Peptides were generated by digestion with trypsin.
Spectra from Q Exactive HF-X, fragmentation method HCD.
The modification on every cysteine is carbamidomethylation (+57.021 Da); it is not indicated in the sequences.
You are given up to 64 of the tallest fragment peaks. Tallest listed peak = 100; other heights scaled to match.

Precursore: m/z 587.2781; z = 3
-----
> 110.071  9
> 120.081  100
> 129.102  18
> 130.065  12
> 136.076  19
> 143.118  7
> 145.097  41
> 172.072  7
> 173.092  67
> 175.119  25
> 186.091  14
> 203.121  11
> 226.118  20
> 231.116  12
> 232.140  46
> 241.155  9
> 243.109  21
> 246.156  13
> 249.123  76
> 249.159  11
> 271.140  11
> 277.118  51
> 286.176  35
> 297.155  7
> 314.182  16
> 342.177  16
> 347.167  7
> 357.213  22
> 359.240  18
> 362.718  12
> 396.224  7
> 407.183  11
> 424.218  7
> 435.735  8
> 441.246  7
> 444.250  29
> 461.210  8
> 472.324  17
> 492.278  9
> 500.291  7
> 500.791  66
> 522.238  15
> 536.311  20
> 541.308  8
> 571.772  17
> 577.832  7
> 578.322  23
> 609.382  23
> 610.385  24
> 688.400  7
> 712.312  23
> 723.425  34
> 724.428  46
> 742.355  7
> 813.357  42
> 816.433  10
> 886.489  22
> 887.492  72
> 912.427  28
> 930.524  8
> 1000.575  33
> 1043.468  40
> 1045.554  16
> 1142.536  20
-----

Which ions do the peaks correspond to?
- y1 +R, 175.119
- y2 +G, 232.140
- y3 +N(+0.98), 347.167
- y4 +N, 461.210
- y7 +GGH, 712.312
- y8 +T, 813.357
- y8²⁺, 407.183
- y9 +V, 912.427
- y10 +M, 1043.468
- y10²⁺, 522.238
- y11 +V, 1142.536
- y11²⁺, 571.772
- y15²⁺, 742.355
- b2 +FE, 277.118
- a2, 249.123
- int(AGN), 243.109
- int(GNV), 271.140
- int(AGNV), 342.177
- H immonium, 110.071
- F immonium, 120.081

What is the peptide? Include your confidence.
  FEAGNVVMVTGGHNN(+0.98)GR, probability 0.99

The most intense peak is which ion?
That peak, m/z 120.081, is F immonium: the immonium ion of phenylalanine.